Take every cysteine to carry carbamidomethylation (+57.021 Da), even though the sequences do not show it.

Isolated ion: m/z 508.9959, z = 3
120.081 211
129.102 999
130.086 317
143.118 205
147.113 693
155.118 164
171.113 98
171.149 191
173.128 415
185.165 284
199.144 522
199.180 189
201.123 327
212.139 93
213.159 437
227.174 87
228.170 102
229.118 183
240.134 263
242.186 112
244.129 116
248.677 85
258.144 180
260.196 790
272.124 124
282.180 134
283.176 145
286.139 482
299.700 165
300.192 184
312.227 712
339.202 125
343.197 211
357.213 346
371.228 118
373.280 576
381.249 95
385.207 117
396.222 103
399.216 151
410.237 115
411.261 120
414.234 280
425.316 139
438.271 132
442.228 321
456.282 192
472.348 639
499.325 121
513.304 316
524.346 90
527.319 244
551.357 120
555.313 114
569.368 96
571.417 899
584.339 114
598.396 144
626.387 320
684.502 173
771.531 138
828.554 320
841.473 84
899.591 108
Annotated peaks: 147.113 is y(1), 260.196 is y(2), 373.280 is y(3), 472.348 is y(4), 571.417 is y(5), 684.502 is y(6), 771.531 is y(7), 828.554 is y(8), 899.591 is y(9), 228.170 is b(2), 343.197 is b(3), 456.282 is b(4), 513.304 is b(5), 626.387 is b(6), 841.473 is b(9), 527.319 is b(11)^2, 129.102 is y(1)-H2O, 130.086 is y(1)-NH3, 242.186 is y(2)-H2O, 438.271 is b(4)-H2O, 598.396 is a(6), 240.134 is int. GSI-H2O, 258.144 is int. GSI, 282.180 is int. SIV-H2O, 286.139 is int. DLG, 300.192 is int. SIV, 312.227 is int. IVV, 357.213 is int. KDL, 414.234 is int. KDLG
Candidate peptides:
  VKDLGIAGSIVVLLK	almost certain
PTMs: none; Chemical formula: C71H129N17O19; Calculated mass: 1523.9651 Da; Matched intensity: 62%; Cleavages seen: 13 of 14; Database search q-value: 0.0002; Protein match: Formate--tetrahydrofolate ligase (fhs, Q73RR6); Position in protein: 233-247; Species: Treponema denticola; Measured neutral mass: 1523.966 Da; Order not shown by the fragments: V1-K2

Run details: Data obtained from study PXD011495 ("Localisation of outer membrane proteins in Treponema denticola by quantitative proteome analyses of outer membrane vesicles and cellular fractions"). The sample was prepared from Treponema denticola ATCC 35405. Experimental condition: strain: ATCC 35405. Cleaved with trypsin. Spectra from Q Exactive.